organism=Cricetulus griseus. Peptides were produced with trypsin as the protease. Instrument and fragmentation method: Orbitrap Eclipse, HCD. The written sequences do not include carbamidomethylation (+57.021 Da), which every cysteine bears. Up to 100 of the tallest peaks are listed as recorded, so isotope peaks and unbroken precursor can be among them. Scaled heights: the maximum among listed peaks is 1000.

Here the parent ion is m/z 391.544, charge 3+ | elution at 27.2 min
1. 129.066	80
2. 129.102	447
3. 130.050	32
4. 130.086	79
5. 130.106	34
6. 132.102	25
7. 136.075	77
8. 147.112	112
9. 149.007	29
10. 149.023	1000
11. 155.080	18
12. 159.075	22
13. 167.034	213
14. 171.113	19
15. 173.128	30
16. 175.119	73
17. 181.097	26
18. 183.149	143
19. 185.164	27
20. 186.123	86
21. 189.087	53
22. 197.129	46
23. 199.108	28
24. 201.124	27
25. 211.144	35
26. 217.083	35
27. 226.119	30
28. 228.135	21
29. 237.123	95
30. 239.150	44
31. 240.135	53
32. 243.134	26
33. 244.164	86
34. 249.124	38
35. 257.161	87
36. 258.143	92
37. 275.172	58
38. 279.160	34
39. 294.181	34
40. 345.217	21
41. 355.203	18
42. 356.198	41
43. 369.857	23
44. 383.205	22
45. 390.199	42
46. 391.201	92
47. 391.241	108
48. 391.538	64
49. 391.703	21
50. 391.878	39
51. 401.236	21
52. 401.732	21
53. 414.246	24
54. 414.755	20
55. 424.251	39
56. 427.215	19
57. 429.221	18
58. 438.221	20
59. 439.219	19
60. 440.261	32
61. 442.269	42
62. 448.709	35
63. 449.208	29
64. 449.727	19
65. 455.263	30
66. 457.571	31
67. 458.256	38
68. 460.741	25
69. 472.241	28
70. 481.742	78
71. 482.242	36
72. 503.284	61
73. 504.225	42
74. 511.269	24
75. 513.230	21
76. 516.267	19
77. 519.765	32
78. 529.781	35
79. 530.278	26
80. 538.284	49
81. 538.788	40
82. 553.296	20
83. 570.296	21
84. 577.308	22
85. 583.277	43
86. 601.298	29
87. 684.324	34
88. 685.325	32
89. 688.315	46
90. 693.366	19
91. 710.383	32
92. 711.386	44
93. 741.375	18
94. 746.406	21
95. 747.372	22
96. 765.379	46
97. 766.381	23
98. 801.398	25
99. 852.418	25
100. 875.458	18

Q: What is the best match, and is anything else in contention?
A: PLSEDKLDQK (prob. 0.98)

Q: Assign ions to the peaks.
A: y1-H2O 129.102, a2 183.149, y1 147.112, y2-NH3 258.143, y2-H2O 257.161, y1-NH3 130.086, y8++ 481.742, y4 503.284, y2 275.172, y9++ 538.284, y9++ M+1 538.788, y8++ M+1 482.242, y9-NH3++ 529.781, b2 211.144, y1-H2O M+1 130.106, y9-NH3++ M+1 530.278, b7-H2O++ 383.205, y6 746.406, y7++ 438.221, b4 427.215, b8++ 449.727, y7 875.458, y7-H2O++ 429.221

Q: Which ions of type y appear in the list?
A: y1, y2, y4, y6, y7, y8 and y9.

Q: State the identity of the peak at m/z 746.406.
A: It is y6 at m/z 746.406: the last 6 residues (DKLDQK), charge 1+.